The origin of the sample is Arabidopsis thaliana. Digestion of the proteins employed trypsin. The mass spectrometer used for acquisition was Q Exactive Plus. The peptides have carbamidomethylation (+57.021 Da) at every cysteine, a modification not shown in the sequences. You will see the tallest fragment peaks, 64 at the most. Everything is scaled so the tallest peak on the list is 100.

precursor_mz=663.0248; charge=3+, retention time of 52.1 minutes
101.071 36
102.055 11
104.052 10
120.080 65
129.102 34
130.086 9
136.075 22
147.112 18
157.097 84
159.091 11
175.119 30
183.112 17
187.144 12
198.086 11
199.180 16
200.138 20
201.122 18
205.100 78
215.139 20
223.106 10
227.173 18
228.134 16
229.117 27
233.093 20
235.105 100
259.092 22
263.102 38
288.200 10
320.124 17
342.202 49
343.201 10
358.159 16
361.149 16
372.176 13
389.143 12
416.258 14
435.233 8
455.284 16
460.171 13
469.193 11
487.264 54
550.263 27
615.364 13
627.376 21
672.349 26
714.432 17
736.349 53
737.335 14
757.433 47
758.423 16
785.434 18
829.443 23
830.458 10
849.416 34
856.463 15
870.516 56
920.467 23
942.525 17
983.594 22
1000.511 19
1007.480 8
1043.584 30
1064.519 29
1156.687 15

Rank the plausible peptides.
TMQVEEILTIDVKPGWK
Estimated probability: 0.99

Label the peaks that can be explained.
* 205.100 = a2
* 487.264 = y4
* 101.071 = Imm-Q
* 129.102 = y1-H2O
* 1043.584 = y9
* 829.443 = y7
* 233.093 = b2
* 147.112 = y1
* 942.525 = y8
* 714.432 = y6
* 361.149 = b3
* 358.159 = internal VEE
* 1156.687 = y10
* 615.364 = y5
* 372.176 = internal EEI
* 159.091 = Imm-W
* 102.055 = Imm-E
* 104.052 = Imm-M
* 130.086 = y1-NH3
Probably mixed in: DFGSALWDM(+15.99)IR, 2+, precursor 663.81. Ions: y1 175.119, b2 263.102, y2 288.200, b3 320.124, y3 435.233, y4 550.263, y9 1064.519